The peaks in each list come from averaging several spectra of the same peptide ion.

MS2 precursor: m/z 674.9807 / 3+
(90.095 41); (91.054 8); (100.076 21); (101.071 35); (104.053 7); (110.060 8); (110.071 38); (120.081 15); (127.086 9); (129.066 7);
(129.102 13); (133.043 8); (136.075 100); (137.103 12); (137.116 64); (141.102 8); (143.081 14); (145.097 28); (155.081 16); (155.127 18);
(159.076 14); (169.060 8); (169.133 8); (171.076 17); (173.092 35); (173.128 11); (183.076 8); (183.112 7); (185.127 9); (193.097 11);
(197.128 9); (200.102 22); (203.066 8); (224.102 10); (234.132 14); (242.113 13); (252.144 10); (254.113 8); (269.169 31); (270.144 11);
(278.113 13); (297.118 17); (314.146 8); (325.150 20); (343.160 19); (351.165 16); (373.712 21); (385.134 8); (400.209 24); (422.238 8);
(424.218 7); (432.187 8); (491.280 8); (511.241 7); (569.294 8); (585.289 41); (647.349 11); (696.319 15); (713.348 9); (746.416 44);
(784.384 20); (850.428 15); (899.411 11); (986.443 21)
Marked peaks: 101.07 -> imm(Q), 104.05 -> imm(M), 136.08 -> imm(Y), 137.12 -> y(1)-H2O, 145.10 -> a(2), 155.08 -> b(2)-H2O, 155.13 -> y(1), 173.09 -> b(2), 242.11 -> b(3)-H2O, 252.14 -> y(2)-NH3, 269.17 -> y(2), 278.11 -> internal GGY, 314.15 -> internal QGQ, 343.16 -> b(4)-H2O, 400.21 -> y(3), 511.24 -> y(4)-NH3, 585.29 -> y(5), 696.32 -> y(6)-NH3, 713.35 -> y(6), 784.38 -> y(7), 899.41 -> y(8), 986.44 -> y(9)
First choice: ATSTVTGGYAQSDAQGQMNK[Label:13C(6)15N(2)] - 90%
Modified residues: a heavy SILAC label on K20; Chemical formula: C75[13C]6H131N23[15N]2O33S; Explained intensity: 49%; Cleavages seen: 9 of 19; Source protein: Outer membrane protein X (ompX, P0A917); Taxon: Escherichia coli

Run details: The biological material was derived from Escherichia coli. The spectra were recorded with HCD fragmentation.